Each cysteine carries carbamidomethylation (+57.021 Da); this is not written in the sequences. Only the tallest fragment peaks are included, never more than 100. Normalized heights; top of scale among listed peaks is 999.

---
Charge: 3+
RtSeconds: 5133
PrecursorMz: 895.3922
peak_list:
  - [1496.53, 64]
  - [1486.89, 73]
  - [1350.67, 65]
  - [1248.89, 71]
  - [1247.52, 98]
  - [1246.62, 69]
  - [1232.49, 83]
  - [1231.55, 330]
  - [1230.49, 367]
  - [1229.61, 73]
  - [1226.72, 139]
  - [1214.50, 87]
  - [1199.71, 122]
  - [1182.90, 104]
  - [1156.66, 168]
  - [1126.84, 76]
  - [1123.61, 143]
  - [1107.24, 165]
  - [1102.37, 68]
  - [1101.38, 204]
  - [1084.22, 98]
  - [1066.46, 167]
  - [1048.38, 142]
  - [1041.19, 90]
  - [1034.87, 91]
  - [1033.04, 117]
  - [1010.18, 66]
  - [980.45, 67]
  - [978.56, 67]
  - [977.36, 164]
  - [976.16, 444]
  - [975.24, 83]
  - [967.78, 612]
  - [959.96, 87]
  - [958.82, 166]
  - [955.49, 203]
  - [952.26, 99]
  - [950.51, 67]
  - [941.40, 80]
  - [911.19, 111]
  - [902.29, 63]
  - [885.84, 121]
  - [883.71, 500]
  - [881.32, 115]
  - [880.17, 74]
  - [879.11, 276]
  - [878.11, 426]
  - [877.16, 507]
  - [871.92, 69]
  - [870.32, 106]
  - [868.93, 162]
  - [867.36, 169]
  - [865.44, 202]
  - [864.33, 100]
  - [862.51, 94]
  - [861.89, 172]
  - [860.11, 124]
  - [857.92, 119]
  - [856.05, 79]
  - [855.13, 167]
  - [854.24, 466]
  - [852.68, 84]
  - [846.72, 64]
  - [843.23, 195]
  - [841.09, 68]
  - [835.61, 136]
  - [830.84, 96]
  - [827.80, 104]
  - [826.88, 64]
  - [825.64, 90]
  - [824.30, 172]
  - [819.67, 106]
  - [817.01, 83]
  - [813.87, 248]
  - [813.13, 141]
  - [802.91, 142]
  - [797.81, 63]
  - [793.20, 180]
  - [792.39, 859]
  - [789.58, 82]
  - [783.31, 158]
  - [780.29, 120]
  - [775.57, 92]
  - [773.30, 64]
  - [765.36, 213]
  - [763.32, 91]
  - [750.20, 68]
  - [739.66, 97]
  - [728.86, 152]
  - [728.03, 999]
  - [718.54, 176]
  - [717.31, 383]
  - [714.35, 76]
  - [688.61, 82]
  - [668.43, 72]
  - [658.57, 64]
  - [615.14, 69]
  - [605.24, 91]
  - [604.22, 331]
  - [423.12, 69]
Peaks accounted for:
604.22 y5
717.31 y6
864.33 y7
1066.46 y9
728.03 y12++
792.39 y13++
967.78 y16++
750.20 b7
881.32 b8
1101.38 b10
1230.49 b11
867.36 b15++
911.19 b16++
1041.19 b18++
1048.38 y9-H2O
1246.62 b22-H2O++
605.24 y5 M+1
1102.37 b10 M+1
1231.55 b11 M+1
Assignment: IGM[+15.9949]AFDVMGYEPYQDSFLDDQAR, probability 55% / IGMAFDVM[+15.9949]GYEPYQDSFLDDQAR, probability 35%
The fragments leave the site open.
Neutral mass: 2683.155 Da

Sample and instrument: Enzymatic digestion was performed using trypsin. The peptide ions were fragmented by CID. Expect fragment mass errors of up to 0.5 m/z.